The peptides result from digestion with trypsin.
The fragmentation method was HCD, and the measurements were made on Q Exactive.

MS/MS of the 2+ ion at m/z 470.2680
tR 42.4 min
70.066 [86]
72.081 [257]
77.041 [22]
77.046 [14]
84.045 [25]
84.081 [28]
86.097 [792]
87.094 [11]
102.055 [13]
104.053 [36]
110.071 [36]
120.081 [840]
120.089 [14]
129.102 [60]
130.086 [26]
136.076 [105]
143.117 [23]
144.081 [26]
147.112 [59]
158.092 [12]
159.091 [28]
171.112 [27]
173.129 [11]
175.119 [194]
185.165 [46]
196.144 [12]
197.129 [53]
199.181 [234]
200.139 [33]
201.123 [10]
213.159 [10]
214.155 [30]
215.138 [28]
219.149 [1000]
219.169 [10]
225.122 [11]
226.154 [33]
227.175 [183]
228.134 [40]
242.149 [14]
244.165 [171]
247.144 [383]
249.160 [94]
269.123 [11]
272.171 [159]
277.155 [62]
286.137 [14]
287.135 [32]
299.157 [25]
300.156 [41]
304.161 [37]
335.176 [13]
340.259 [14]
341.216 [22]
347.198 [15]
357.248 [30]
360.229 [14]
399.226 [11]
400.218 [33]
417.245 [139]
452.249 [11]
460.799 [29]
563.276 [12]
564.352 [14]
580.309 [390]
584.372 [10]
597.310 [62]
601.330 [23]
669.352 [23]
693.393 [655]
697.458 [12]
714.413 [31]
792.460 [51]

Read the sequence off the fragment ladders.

The precursor is at m/z 470.2680, its charge is 2+, and its neutral mass is 938.521 Da.

y series, reading in from the C-terminus, initial value water plus a proton (19.018):
y1 175.119: +156.101 = R
y2 304.161: +129.042 = E
y3 417.245: +113.084 = L/I
y4 580.309: +163.064 = Y
y5 693.393: +113.084 = L/I
y6 792.460: +99.067 = V
Gap between the last y ion and the whole peptide (MH+): 147.07 = F

Series: b; read from: N-terminus; start: a proton (1.007):
b2 247.144: +246.137 = a gap that fits F + V (order open)
b3 360.229: +113.085 = L/I

So the match is FVIYIER, and its mass works out to 938.523 Da. These steps cannot tell L from I.

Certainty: confident
Identified fragments: 175.119: y1, 304.161: y2, 417.245: y3, 580.309: y4, 693.393: y5, 347.198: y5++, 792.460: y6, 247.144: b2, 360.229: b3, 158.092: y1-NH3, 287.135: y2-NH3, 400.218: y3-NH3, 563.276: y4-NH3, 219.149: a2, 185.165: int. VI-CO, 213.159: int. VI, 249.160: int. IY-CO, 277.155: int. IY, 72.081: immonium V, 84.045: immonium E-H2O, 86.097: immonium L/I, 102.055: immonium E, 120.081: immonium F, 136.076: immonium Y